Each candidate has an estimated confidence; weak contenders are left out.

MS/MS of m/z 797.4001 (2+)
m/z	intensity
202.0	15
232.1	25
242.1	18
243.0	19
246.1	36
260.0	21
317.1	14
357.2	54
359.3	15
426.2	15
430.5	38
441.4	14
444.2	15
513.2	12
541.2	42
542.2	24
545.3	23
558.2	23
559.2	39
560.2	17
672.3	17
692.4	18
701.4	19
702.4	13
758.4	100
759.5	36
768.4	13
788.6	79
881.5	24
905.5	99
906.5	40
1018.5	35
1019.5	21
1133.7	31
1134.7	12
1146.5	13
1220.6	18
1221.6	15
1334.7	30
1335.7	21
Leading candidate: QMNSDLFGGVDAIVK - very high, 99%
PTMs: none; Formula: C69H112N18O23S; Theoretical neutral mass: 1592.7868 Da; Precursor mass error: -0.7 ppm; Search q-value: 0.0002; Termini: one end was not made by the enzyme; Order taken from the database: Q1-M2, G9-V10, V14-K15
Annotated peaks: 246.1 y2, 359.3 y3, 430.5 y4, 545.3 y5, 701.4 y7, 758.4 y8, 905.5 y9, 1018.5 y10, 1133.7 y11, 1220.6 y12, 1334.7 y13, 260.0 b2, 242.1 b2-H2O, 243.0 b2-NH3, 357.2 b3-NH3, 558.2 b5-H2O, 559.2 b5-NH3, 672.3 b6-NH3, 1146.5 b11-H2O, 232.1 a2, 444.2 b4-NH3 or y9-H2O^2, 788.6 p-H2O^2, 560.2 b5-NH3 iso1, 759.5 y8 iso1, 906.5 y9 iso1, 1019.5 y10 iso1, 1134.7 y11 iso1, 1221.6 y12 iso1, 1335.7 y13 iso1

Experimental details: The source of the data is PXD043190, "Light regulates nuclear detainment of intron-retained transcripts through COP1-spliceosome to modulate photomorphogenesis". The sample derives from Arabidopsis thaliana. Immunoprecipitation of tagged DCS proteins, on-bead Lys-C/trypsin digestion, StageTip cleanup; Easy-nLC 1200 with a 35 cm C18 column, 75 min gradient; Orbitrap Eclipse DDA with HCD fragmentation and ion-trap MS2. Recorded for this sample: genotype: DCS6 overexpression (YFP tag); treatment: immunoprecipitation bait DCS6 (YFP tag). Digestion was done with trypsin. Fragmentation mode: HCD. Fragments were measured at unit resolution, so match them within 0.5 m/z.